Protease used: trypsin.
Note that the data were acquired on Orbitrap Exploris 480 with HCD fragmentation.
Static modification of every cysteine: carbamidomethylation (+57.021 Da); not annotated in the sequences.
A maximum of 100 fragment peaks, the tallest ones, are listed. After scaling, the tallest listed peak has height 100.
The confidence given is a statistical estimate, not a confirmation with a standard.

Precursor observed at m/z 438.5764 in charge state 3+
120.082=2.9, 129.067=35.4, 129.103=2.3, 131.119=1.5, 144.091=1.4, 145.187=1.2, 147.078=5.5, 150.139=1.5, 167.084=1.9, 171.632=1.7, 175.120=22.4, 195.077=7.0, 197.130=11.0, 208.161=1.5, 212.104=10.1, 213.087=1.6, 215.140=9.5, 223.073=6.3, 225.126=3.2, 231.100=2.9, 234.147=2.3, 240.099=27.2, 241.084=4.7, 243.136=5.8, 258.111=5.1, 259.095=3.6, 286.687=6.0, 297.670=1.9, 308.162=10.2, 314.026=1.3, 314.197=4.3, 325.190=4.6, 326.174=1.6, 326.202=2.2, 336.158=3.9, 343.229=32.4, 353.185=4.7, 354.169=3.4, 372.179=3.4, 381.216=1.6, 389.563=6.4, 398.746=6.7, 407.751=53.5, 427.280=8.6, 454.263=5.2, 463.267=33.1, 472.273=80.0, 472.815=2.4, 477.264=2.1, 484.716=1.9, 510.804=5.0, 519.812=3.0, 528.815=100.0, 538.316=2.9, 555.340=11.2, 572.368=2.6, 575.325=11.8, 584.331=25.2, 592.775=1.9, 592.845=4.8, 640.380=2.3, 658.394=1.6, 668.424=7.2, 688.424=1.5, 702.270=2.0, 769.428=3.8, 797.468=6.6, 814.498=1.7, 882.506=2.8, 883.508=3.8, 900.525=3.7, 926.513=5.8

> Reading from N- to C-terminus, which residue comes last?
Arginine [R].

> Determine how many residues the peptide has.
10 residues long.

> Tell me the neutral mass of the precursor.
Take the m/z, subtract 1.00728, multiply what remains by 3, and you get 1312.707 Da.

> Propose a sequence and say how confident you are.
1) EQLEELQLRR (99%)

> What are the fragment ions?
175.120 [y1], 215.140 [int(LE-CO)], 225.126 [int(LE-H2O)], 231.100 [int(EE-CO)], 240.099 [b2-H2O], 241.084 [b2-NH3], 243.136 [int(LE)], 258.111 [b2], 259.095 [int(EE)], 286.687 [y4^2+], 314.197 [y2-NH3], 343.229 [y5^2+], 353.185 [b3-H2O], 354.169 [b3-NH3], 372.179 [int(LEE)], 398.746 [y6-H2O^2+], 407.751 [y6^2+], 427.280 [y3-NH3], 463.267 [y7-H2O^2+], 472.273 [y7^2+], 519.812 [y8-H2O^2+], 528.815 [y8^2+], 555.340 [y4-NH3], 572.368 [y4], 584.331 [y9-NH3^2+], 592.845 [y9^2+], 668.424 [y5-NH3], 797.468 [y6-NH3], 814.498 [y6], 926.513 [y7-NH3]